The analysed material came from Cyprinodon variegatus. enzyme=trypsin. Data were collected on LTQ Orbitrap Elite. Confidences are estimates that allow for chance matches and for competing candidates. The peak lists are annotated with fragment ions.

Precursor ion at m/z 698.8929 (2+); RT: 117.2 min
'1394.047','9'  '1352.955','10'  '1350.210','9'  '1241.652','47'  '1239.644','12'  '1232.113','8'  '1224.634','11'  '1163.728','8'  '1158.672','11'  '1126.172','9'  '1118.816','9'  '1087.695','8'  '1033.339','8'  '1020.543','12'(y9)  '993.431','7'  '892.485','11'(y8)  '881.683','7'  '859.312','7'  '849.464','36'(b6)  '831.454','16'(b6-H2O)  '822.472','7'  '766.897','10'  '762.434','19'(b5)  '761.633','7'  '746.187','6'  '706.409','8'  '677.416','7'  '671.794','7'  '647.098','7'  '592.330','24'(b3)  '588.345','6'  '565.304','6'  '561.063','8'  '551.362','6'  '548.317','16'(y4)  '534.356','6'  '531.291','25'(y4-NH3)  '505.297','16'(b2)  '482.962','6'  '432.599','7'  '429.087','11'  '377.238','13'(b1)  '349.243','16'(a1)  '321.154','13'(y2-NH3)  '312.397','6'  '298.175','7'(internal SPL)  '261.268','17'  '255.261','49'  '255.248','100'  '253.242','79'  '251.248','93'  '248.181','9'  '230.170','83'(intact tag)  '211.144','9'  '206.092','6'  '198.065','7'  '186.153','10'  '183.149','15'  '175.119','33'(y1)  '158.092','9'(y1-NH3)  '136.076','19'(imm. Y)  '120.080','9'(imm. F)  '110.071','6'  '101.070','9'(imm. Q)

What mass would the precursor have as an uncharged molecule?
Computed: 1395.771 Da. Method: (m/z − 1.00728) × 2.

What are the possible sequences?
* (+229.16)-FQSLGSPLYR | almost certain, 99%